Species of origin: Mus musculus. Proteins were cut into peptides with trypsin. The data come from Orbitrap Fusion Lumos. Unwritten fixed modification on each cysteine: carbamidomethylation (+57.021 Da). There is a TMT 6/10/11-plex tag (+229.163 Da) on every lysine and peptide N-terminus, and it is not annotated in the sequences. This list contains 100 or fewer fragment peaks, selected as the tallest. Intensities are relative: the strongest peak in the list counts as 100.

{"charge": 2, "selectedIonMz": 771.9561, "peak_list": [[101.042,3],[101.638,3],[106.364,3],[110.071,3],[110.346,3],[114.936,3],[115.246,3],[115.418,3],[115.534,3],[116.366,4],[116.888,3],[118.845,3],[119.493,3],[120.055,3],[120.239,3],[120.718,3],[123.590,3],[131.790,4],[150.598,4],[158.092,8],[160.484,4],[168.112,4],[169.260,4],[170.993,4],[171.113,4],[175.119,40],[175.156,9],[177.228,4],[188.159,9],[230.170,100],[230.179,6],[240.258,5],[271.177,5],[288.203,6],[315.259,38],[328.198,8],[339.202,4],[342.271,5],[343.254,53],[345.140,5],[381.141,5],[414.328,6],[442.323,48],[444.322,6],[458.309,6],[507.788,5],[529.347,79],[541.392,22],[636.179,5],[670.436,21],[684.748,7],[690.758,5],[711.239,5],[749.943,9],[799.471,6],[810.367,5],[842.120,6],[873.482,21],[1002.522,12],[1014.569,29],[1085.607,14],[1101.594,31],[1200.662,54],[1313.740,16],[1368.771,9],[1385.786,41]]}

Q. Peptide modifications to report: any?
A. Modifications to report: none.

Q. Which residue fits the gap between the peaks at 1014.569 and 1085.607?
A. The gap comes to 71.038. The residue that fits is alanine (A), residue mass 71.037.

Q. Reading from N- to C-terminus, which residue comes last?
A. Arginine [R].

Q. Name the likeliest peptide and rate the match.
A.
* IVVETQDALGLR (confidence 99%)

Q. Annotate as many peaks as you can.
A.
175.119 → y1+
288.203 → y2+
458.309 → y4+
529.347 → y5+
873.482 → y8+
1002.522 → y9+
1101.594 → y10+
1200.662 → y11+
343.254 → b1+
442.323 → b2+
541.392 → b3+
670.436 → b4+
1014.569 → b7+
1085.607 → b8+
158.092 → y1-NH3+
271.177 → y2-NH3+
328.198 → y3-NH3+
315.259 → a1+
414.328 → a2+
171.113 → int LG
345.140 → int TQD
230.170 → cleaved tag